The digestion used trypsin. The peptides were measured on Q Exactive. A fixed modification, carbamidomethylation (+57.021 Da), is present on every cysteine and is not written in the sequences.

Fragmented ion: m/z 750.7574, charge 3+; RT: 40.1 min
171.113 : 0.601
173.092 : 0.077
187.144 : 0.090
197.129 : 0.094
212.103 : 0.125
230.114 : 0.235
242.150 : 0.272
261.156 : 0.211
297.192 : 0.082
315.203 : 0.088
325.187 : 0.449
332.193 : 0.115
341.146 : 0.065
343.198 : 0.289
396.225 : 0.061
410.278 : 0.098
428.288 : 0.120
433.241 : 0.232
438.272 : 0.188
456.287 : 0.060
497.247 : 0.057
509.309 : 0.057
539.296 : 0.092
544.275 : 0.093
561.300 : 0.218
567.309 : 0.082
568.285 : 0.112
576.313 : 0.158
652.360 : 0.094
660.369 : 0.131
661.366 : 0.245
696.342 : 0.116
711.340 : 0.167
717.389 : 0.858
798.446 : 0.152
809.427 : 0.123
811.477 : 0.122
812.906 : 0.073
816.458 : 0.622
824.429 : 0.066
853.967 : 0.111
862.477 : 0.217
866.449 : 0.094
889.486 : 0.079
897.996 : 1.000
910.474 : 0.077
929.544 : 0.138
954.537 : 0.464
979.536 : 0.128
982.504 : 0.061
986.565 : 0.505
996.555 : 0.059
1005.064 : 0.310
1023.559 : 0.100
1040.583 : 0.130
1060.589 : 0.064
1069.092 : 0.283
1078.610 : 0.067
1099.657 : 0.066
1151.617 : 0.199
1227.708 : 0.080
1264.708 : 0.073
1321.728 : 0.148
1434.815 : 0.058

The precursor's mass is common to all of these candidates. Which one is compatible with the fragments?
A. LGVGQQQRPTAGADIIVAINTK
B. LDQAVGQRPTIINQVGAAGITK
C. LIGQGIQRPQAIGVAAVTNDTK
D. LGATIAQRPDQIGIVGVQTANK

Chosen: D (LGATIAQRPDQIGIVGVQTANK).

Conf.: almost certain, 99%
Fragment matches:
| m/z | ion |
|---|---|
| 171.113 | b2+ |
| 173.092 | internal-AT |
| 212.103 | internal-QT-H2O |
| 230.114 | internal-QT |
| 242.150 | b3+ |
| 261.156 | y2+ |
| 315.203 | a4+ |
| 325.187 | b4-H2O+ |
| 332.193 | y3+ |
| 341.146 | internal-PDQ |
| 343.198 | b4+ |
| 428.288 | a5+ |
| 433.241 | y4+ |
| 438.272 | b5-H2O+ |
| 456.287 | b5+ |
| 497.247 | internal-QRPD |
| 509.309 | b6-H2O+ |
| 544.275 | y5-NH3+ |
| 561.300 | y5+ |
| 567.309 | b11-H2O++ |
| 576.313 | b11++ |
| 652.360 | b13-H2O++ |
| 660.369 | y6+ |
| 661.366 | b13++ |
| 717.389 | y7+ |
| 798.446 | y15++ |
| 811.477 | b8+ |
| 816.458 | y8+ |
| 853.967 | y16-NH3++ |
| 862.477 | y16++ |
| 889.486 | y17-NH3++ |
| 897.996 | y17++ |
| 929.544 | y9+ |
| 954.537 | y18++ |
| 986.565 | y10+ |
| 996.555 | y19-NH3++ |
| 1005.064 | y19++ |
| 1023.559 | b10+ |
| 1040.583 | y20++ |
| 1069.092 | y21++ |
| 1099.657 | y11+ |
| 1151.617 | b11+ |
| 1227.708 | y12+ |
| 1264.708 | b12+ |
| 1321.728 | b13+ |
| 1434.815 | b14+ |